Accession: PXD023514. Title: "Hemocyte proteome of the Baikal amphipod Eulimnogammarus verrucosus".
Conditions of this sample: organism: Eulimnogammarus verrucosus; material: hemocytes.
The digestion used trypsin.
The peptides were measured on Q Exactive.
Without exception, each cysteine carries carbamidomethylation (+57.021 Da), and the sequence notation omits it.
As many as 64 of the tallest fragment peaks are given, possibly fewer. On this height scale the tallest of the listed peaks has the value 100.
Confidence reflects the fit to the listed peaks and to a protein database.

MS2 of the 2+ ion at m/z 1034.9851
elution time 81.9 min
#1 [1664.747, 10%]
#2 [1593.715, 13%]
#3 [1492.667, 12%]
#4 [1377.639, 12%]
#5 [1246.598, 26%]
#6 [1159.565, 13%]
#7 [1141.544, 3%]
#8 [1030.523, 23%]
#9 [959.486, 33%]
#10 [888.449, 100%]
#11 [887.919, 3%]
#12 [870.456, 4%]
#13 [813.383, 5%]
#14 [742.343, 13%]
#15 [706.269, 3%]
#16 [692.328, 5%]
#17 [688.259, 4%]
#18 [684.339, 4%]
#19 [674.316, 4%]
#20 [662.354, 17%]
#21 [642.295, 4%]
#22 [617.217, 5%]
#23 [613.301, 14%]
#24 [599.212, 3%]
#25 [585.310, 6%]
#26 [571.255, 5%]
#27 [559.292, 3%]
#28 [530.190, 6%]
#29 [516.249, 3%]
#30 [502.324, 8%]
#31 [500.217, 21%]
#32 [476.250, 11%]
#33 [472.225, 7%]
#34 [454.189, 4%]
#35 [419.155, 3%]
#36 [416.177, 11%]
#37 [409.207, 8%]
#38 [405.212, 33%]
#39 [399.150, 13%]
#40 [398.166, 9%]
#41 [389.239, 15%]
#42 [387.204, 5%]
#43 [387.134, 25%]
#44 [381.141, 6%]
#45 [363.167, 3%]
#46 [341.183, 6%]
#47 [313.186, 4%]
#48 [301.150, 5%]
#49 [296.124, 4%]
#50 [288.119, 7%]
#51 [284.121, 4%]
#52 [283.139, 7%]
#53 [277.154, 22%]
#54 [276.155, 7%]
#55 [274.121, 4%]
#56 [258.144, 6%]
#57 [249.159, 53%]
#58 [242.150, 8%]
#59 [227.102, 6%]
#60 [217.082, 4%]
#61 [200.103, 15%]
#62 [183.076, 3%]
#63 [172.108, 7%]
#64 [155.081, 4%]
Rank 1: YIQATDMSEAAPECILEK
Confidence: 99%
Close rivals: nothing close
Molecular formula: C88H141N21O32S2
Calculated monoisotopic mass: 2067.9493 Da
Mass error: +3.1 ppm
Intensity explained: 82%
Bonds covered: 14 of 17
Neutral mass: 2067.956 Da
Order not shown by the fragments: Y1-I2, P12-E13, E17-K18
Annotation: y2+ = 276.16 | y3+ = 389.24 | y4+ = 502.32 | y5+ = 662.35 | y7+ = 888.45 | y8+ = 959.49 | y9+ = 1030.52 | y10+ = 1159.57 | y11+ = 1246.60 | y12+ = 1377.64 | y13+ = 1492.67 | y14+ = 1593.72 | y15+ = 1664.75 | b2+ = 277.15 | b3+ = 405.21 | b4+ = 476.25 | b6+ = 692.33 | y2-H2O+ = 258.14 | b3-H2O+ = 387.20 | b5-H2O+ = 559.29 | b6-H2O+ = 674.32 | a2+ = 249.16 | int(QA-CO) = 172.11 | int(QA) = 200.10 | int(TD) = 217.08 | int(PE) = 227.10 | int(IQ) = 242.15 | int(CI) = 274.12 | int(QAT-H2O) = 283.14 | int(ATD) = 288.12 | int(QAT) = 301.15 | int(IQA) = 313.19 | int(PEC) = 387.13 | int(QATD) = 416.18 | int(PECI) = 500.22 | int(ECIL) = 516.25 | int(PECIL) = 613.30 | int(PECILE) = 742.34